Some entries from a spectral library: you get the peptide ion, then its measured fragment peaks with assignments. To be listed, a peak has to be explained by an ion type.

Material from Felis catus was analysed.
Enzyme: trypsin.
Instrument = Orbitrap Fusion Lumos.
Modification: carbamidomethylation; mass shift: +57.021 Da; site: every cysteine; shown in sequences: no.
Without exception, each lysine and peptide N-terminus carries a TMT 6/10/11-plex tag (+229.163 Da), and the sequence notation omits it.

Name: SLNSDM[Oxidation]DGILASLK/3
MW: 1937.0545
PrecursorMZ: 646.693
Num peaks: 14
230.169 538 intact tag
376.274 999 y1
430.285 130 b2
489.358 348 y2
544.328 256 b3
576.390 890 y3
631.360 121 b4
746.385 521 b5
760.510 556 y5
893.422 114 b6
1001.468 185 b8-CH4SO
1008.447 180 b7
1065.467 742 b8
1178.551 293 b9
ID confidence: firm

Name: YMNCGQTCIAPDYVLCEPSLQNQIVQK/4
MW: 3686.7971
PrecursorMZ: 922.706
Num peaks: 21
136.075 155 immonium Y
213.086 372 PD internal
230.169 389 intact tag
376.149 465 PDY internal
376.274 575 y1
393.232 168 b1
475.217 260 PDYV internal
504.333 712 y2
603.401 999 y3
638.315 315 b3
716.484 379 y4
798.344 274 b4
855.365 292 b5
958.583 258 y6
983.424 457 b6
1084.471 269 b7
1086.640 205 y7
1244.501 371 b8
1357.586 213 b9
1383.809 366 y10
1428.622 386 b10
ID confidence: firm

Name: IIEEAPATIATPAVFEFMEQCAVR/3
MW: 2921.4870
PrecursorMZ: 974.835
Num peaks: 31
120.080 78 immonium F
141.101 81 AP-CO internal
169.096 230 AP internal
175.118 118 y1
230.169 121 intact tag
252.133 334 PAT-H2O internal
268.164 127 PAV internal
270.144 138 PAT internal
274.187 46 y2
315.258 53 a1
343.253 74 b1
456.336 99 b2
505.254 64 y4
585.380 110 b3
633.311 100 y5
714.421 380 b4
762.354 95 y6
785.457 999 b5
893.392 111 y7
953.546 164 b7
1036.583 259 b8-H2O
1040.460 182 y8
1054.594 219 b8
1149.669 52 b9-H2O
1167.678 71 b9
1169.503 138 y9
1238.711 48 b10
1316.570 231 y10
1339.760 55 b11
1583.726 177 y13
1584.725 250 y13 iso1
ID confidence: firm

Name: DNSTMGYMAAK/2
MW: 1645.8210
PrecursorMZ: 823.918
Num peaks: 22
230.169 999 intact tag
345.195 372 b1
376.274 699 y1
431.244 216 a2
447.312 534 y2
459.238 417 b2
518.278 181 a3
518.348 492 y3
546.267 289 b3
647.317 277 b4
649.387 319 y4
778.360 241 b5
814.909 455 p-H2O++
815.401 387 p-NH3++
835.377 351 b6
869.471 567 y6
970.451 280 a7
998.442 471 b7
1000.508 305 y7
1101.557 239 y8
1129.482 471 b8
1200.515 376 b9
ID confidence: firm